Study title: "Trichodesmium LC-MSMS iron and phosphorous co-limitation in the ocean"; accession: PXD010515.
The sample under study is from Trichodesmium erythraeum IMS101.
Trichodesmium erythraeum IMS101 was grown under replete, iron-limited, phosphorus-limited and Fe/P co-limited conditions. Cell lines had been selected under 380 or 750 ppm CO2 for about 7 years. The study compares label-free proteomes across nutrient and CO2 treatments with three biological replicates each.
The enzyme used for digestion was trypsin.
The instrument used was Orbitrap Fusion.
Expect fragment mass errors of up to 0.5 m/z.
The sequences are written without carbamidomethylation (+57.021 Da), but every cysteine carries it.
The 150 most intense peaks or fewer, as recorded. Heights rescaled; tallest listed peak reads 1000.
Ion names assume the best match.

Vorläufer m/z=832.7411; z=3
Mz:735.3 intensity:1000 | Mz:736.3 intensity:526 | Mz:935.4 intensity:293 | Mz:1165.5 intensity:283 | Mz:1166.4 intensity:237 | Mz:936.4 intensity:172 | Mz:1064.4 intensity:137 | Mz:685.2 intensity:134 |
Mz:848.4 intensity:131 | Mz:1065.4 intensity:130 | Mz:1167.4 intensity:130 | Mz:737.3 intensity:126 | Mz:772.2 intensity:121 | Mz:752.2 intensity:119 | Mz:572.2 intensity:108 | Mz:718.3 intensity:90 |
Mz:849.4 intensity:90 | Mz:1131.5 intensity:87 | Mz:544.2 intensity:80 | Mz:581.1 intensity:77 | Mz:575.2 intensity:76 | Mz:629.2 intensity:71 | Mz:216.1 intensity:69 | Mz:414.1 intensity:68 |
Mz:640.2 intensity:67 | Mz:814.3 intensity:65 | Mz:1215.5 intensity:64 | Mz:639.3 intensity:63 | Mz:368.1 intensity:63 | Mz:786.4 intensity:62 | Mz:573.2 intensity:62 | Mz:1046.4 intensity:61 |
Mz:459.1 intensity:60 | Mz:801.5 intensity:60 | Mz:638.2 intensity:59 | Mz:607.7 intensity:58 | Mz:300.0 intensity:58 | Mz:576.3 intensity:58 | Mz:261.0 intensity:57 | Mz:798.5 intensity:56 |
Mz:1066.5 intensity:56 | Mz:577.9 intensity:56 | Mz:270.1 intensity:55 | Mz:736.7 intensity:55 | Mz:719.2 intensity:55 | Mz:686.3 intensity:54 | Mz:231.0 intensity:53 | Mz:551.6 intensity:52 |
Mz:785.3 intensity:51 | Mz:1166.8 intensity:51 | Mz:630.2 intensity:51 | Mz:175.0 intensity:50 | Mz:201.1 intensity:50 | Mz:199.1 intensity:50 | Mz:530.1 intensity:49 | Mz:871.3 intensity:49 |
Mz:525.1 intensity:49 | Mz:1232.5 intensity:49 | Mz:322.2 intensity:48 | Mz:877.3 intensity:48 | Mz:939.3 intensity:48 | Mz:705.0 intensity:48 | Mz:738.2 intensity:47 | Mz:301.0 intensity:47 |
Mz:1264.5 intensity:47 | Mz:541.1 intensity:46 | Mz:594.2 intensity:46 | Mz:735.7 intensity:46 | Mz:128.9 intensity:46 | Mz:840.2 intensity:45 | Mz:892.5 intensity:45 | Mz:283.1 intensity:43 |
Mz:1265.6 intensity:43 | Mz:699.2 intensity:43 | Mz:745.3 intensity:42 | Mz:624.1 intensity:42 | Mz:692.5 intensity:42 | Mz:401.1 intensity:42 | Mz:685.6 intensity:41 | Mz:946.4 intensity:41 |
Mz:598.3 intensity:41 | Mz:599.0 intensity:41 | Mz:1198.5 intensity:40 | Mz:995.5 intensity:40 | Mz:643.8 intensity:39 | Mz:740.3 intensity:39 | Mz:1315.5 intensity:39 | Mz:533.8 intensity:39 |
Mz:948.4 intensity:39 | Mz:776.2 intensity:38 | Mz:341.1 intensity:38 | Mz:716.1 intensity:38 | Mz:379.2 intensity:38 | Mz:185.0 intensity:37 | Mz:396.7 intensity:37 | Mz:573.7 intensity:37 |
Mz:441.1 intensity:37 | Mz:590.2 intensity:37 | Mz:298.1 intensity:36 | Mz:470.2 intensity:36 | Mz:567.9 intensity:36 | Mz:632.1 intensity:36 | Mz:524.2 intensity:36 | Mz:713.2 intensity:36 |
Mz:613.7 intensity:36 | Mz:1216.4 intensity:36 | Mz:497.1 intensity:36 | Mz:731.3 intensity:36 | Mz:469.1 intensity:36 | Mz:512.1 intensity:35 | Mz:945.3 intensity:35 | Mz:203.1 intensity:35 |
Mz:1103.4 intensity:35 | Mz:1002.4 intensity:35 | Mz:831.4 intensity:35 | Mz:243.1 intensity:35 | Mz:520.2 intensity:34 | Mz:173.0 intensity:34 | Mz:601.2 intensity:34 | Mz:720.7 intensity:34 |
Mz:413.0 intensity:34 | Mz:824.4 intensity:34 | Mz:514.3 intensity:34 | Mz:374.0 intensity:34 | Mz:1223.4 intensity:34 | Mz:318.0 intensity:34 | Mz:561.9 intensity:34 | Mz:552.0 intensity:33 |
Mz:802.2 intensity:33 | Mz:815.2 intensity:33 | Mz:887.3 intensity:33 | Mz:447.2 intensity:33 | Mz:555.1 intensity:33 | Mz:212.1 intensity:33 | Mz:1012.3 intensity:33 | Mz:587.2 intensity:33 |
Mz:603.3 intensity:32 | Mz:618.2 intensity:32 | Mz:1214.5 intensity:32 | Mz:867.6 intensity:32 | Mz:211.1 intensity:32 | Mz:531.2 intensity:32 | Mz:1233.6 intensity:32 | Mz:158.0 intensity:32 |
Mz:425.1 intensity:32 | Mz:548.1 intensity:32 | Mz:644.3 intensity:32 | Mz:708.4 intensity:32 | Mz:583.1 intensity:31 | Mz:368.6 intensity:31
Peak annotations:
m/z 175.0: y1 +R
m/z 524.2: y4 +AMF
m/z 638.2: y5 +N
m/z 735.3: y6 +P
m/z 848.4: y7 +L
m/z 935.4: y8 +S
m/z 1064.4: y9 +E
m/z 1165.5: y10 +T
m/z 1264.5: y11 +V
m/z 216.1: b2 +SK
m/z 459.1: b4 +QD
m/z 572.2: b5 +L
m/z 685.2: b6 +I
m/z 814.3: b7 +E
m/z 945.3: b8 +M
m/z 1131.5: b10 +EG
m/z 1232.5: b11 +T
m/z 718.3: y6-NH3
m/z 441.1: b4-H2O
m/z 772.2: b14-H2O(2+)
m/z 544.2: a5
m/z 719.2: y6-NH3 isotope
m/z 815.2: b7 isotope
m/z 849.4: y7 isotope
m/z 936.4: y8 isotope
m/z 1166.4: y10 isotope
m/z 1233.6: b11 isotope
m/z 1265.6: y11 isotope
Sequences that fit:
1) SKQDLIEMEGTVTESLPNAMFR | 99%
PTMs: none; Formula: C106H174N28O37S2; Calculated mass: 2495.2036 Da; Explained intensity: 37%; Cleavages seen: 16 of 21; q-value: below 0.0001; Source protein: Translation initiation factor IF-1 (infA, Q110C7); Taxon: Trichodesmium erythraeum; Precursor neutral mass: 2495.201 Da; Order not shown by the fragments: S1-K2, Q3-D4, E9-G10, A19-F21